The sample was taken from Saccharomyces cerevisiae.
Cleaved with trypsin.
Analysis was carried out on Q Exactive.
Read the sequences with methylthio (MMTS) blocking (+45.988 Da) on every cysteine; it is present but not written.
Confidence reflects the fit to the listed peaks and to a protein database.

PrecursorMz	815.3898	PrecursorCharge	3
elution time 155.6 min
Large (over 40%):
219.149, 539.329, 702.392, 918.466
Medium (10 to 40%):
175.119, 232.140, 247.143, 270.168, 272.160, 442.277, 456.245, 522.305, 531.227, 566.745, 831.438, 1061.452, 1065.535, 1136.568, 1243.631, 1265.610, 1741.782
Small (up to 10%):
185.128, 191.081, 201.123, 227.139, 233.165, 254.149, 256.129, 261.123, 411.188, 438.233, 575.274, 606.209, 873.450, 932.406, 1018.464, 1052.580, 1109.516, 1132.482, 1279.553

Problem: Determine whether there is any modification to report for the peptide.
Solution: Yes, the peptide bears oxidation on M8.

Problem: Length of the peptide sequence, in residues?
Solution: Its length is 21 residues.

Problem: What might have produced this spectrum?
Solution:
1. KFVPSKPM[Oxidation]CVEAFSEYPPLGR, 90%

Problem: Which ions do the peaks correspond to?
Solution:
* 175.12 = y1
* 219.15 = int FV-28
* 232.14 = y2
* 247.14 = int FV
* 261.12 = int YP
* 270.17 = y5^2
* 442.28 = y4
* 522.31 = y5-17
* 539.33 = y5
* 702.39 = y6
* 831.44 = y7
* 918.47 = y8
* 1065.54 = y9
* 1136.57 = y10
* 1265.61 = y11

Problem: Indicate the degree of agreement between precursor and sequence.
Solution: The error is -10.7 ppm, given a calculated m/z of 815.3986.

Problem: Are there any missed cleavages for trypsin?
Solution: Cleavage was missed after K1, for a total of 1.

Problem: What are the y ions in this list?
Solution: y1, y2, y4, y5, y6, y7, y8, y9, y10 and y11.

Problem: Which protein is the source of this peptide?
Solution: Elongation factor 1-alpha (TEF1, P02994), residues 401 to 421.